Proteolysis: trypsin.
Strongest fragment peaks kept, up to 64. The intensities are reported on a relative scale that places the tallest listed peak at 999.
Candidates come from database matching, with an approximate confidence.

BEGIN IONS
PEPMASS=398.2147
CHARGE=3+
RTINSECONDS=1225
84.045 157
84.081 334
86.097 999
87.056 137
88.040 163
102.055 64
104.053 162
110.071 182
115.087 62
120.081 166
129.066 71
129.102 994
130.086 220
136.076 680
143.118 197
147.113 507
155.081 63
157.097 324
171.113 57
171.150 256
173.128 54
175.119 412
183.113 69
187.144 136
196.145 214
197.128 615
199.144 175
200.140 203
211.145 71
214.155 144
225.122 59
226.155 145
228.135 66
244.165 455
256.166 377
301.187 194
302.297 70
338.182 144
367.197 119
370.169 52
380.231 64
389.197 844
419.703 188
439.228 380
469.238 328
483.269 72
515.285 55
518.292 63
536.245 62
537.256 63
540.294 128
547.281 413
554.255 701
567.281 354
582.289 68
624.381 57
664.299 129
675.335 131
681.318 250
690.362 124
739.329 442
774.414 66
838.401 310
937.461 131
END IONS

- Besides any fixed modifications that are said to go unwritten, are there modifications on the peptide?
  Yes. The peptide carries the following: oxidation on M9.

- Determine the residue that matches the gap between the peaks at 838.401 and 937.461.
  Peak-to-peak difference 99.060; matches valine (V), residue mass 99.068.

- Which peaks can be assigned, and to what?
  147.11 (y1), 739.33 (y6), 370.17 (y6 2+), 838.40 (y7), 419.70 (y7 2+), 937.46 (y8), 469.24 (y8 2+), 547.28 (y10 2+), 157.10 (b2), 256.17 (b3), 130.09 (y1-NH3), 675.34 (y6-CH4SO), 515.29 (y10-CH4SO 2+), 129.10 (a2), 84.08 (K-NH3 immonium), 88.04 (D immonium), 104.05 (M immonium)

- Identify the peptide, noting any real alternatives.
  VGVVVSDKM[+15.9949]DK
How sure: 98%

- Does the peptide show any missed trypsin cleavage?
  Uncut after K8; total 1.

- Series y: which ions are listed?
  y1, y6, y7, y8 and y10.

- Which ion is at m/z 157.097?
  Peak at m/z 157.097, assigned b2: the first 2 residues (VG), charge 1+.

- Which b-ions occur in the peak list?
  b2 and b3.